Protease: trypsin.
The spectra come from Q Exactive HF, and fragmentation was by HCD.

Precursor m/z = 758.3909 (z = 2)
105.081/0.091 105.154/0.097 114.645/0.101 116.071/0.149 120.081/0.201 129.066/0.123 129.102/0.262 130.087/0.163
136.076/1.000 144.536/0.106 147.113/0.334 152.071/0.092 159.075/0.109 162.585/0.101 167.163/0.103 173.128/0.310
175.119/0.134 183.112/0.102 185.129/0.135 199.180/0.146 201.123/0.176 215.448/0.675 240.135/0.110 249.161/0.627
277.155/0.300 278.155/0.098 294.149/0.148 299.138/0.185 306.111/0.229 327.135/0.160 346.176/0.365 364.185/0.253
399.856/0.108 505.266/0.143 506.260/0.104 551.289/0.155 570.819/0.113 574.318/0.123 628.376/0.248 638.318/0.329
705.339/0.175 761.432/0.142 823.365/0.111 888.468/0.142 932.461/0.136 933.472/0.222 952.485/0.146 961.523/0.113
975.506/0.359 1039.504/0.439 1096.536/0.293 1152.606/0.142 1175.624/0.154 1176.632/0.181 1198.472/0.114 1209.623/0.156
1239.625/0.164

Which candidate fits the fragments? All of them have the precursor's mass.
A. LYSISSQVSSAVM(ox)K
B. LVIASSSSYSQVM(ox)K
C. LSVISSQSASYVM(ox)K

Answer: A
Count of matched b and y ions: 10 for A, 2 for B and 3 for C.

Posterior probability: 99%
Fragment matches: 129.102 [y1-H2O], 130.087 [y1-NH3], 136.076 [imm(Y)], 147.113 [y1], 249.161 [a2], 277.155 [b2], 294.149 [y2], 346.176 [b3-H2O], 364.185 [b3], 551.289 [y5], 574.318 [y6-CH4SO], 638.318 [y6], 952.485 [y9], 975.506 [y10-CH4SO], 1039.504 [y10], 1152.606 [y11], 1175.624 [y12-CH4SO], 1176.632 [y12-CH4SO isotope], 1239.625 [y12]